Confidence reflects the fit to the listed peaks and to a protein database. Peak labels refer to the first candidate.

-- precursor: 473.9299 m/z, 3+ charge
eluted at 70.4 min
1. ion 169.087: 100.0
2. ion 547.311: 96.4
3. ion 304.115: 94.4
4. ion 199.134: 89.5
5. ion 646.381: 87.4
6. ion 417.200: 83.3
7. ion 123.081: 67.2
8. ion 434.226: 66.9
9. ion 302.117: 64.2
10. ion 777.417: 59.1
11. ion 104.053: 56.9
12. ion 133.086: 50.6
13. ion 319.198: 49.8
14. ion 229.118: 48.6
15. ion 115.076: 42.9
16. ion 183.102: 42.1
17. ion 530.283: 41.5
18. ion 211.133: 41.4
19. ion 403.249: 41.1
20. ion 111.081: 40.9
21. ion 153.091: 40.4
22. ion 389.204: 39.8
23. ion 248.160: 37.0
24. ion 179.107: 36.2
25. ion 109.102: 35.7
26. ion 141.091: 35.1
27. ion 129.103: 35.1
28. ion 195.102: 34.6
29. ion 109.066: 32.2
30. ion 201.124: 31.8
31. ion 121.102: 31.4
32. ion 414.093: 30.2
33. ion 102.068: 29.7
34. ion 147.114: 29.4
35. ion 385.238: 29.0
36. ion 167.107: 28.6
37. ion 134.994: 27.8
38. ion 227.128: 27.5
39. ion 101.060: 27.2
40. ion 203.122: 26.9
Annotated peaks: 104.053 [M immonium] | 129.103 [y1-H2O] | 147.114 [y1] | 248.160 [y2] | 304.115 [b3] | 319.198 [y3] | 389.204 [a4] | 417.200 [b4] | 434.226 [y4] | 530.283 [b5] | 547.311 [y5] | 646.381 [y6] | 777.417 [y7]
Proposed peptide: TSDLILMVLDATK
Certainty: 0.99
Intensity explained: 41%
Measured neutral mass: 1418.768 Da

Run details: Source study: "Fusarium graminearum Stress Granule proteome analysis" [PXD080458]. Organism of origin: Fusarium graminearum. Sample details: extract: stress granule-enriched fraction. The protease here was trypsin. The mass spectrometer used for acquisition was Q Exactive.